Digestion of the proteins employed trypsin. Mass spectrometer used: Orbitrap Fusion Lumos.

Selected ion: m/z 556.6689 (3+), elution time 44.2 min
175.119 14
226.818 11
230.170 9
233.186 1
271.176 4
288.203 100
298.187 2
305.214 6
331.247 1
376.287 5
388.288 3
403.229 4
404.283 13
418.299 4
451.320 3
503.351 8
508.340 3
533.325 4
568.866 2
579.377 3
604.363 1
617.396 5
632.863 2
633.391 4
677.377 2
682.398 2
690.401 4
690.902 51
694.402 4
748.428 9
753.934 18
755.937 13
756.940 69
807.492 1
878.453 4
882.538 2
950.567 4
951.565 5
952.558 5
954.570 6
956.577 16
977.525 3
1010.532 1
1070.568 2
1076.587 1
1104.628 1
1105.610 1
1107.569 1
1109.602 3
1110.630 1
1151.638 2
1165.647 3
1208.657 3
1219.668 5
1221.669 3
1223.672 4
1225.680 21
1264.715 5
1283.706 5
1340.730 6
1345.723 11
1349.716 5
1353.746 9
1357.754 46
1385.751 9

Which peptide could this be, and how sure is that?
(tmtpro)-VVNSK(tmtpro)EDIR, 0.99

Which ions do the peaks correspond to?
y1 (175.119), y2-NH3 (271.176), y2 (288.203), tag ion (305.214), a1 (376.287), y3 (403.229), b1 (404.283), b2 (503.351), b5 2+ (568.866), b3 (617.396), y8 2+ (632.863), b6 2+ (633.391), int(K(tmtpro)ED) (677.377), b7 2+ (690.902), y7 (1165.647), y8 (1264.715)

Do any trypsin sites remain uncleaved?
Cleavage did not occur after K5; the total is 1.